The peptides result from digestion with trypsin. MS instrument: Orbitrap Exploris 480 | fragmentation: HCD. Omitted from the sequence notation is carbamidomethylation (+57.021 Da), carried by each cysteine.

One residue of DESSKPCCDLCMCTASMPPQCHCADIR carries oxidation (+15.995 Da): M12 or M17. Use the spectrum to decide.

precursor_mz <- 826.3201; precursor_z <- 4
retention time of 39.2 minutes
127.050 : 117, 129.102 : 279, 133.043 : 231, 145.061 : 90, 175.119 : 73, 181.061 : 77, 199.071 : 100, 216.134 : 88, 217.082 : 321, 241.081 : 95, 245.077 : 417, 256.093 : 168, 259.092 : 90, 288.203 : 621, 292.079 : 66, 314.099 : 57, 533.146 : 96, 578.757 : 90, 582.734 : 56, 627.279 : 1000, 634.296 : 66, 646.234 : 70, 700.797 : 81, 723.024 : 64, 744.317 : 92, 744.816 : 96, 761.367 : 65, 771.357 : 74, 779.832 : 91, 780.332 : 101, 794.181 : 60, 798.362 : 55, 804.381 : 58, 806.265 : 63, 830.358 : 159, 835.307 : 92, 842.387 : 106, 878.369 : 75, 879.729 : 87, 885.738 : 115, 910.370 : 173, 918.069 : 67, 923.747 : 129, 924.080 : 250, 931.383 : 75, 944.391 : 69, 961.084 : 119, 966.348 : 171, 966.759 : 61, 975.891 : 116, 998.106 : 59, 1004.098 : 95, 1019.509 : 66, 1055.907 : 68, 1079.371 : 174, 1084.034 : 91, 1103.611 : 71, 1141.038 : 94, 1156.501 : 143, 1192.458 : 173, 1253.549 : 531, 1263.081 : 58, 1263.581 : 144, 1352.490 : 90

It is M17, and not M12, that fits y_12(2+) at 744.317, y_14(2+) at 830.358 and y_15(2+) at 910.370. M17 carries the modification: DESSKPCCDLCMCTASM[+15.9949]PPQCHCADIR.

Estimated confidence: 99%
Peaks accounted for:
ion	m/z
imm C(cam)	133.043
y_1	175.119
int(SK)	216.134
a_2	217.082
b_2	245.077
y_2	288.203
int(CM)	292.079
b_3-18	314.099
int(PCCD)	533.146
y_9(2+)	578.757
y_10(2+)	627.279
y_5	634.296
int(PCCDL)	646.234
y_11(2+)	700.797
y_12(2+)	744.317
y_12(2+) 13C	744.816
y_6	771.357
y_13(2+)	779.832
y_13(2+) 13C	780.332
int(PCCDLC)	806.265
y_14(2+)	830.358
y_15-64(2+)	878.369
y_15(2+)	910.370
y_7	931.383
y_16(2+)	975.891
y_17(2+)	1055.907
b_9	1079.371
y_9	1156.501
b_10	1192.458
y_10	1253.549
b_11	1352.490